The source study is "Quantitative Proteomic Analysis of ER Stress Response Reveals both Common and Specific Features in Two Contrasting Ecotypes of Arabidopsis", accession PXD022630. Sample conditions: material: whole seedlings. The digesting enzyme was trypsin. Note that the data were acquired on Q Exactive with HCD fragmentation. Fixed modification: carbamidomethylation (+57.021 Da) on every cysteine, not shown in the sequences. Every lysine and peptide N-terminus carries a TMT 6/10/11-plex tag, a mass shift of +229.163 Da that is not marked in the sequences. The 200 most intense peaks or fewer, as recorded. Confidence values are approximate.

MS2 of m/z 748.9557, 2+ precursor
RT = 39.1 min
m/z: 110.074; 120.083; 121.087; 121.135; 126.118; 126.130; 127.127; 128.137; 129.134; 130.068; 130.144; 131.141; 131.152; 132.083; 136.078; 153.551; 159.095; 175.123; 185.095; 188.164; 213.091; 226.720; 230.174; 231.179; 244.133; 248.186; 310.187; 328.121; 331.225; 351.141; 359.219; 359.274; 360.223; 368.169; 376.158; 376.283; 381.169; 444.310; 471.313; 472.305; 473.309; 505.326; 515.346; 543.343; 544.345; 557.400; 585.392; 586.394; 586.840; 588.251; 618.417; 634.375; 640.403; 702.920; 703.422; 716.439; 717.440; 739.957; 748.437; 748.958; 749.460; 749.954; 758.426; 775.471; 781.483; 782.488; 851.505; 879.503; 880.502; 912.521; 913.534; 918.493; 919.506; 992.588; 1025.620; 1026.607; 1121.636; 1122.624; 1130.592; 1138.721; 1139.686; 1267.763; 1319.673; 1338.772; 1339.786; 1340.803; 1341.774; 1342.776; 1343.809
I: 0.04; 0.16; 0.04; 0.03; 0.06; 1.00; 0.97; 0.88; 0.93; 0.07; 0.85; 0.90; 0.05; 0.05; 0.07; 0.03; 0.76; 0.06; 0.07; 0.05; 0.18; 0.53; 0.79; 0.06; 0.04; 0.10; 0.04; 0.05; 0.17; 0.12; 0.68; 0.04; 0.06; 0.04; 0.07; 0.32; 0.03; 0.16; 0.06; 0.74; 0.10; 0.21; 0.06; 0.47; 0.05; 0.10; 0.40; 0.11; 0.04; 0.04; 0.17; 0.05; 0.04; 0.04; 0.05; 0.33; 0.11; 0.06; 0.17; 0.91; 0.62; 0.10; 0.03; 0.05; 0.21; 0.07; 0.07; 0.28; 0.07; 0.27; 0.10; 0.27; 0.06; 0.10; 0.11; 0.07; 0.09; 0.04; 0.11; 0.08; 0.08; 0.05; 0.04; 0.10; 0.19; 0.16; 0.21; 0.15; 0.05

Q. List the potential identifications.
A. ELIMYLEK (99%)

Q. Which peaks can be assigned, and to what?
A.
126.118	reporter
126.130	reporter
127.127	reporter
128.137	reporter
129.134	reporter
130.144	reporter
131.141	reporter
131.152	reporter
136.078	immonium Y
230.174	intact tag
231.179	intact tag isotope
331.225	a1
359.219	b1
360.223	b1 isotope
376.283	y1
444.310	a2
472.305	b2
473.309	b2 isotope
505.326	y2
557.400	a3
585.392	b3
586.394	b3 isotope
618.417	y3
716.439	b4
717.440	b4 isotope
739.957	precursor-H2O++
748.958	precursor++
749.460	precursor++ isotope
749.954	precursor++ 2nd isotope
781.483	y4
782.488	y4 isotope
851.505	a5
879.503	b5
880.502	b5 isotope
912.521	y5
913.534	y5 isotope
992.588	b6
1025.620	y6
1026.607	y6 isotope
1121.636	b7
1122.624	b7 isotope

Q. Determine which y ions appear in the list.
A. y1, y2, y3, y4, y5 and y6.

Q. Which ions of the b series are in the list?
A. b1, b2, b3, b4, b5, b6 and b7.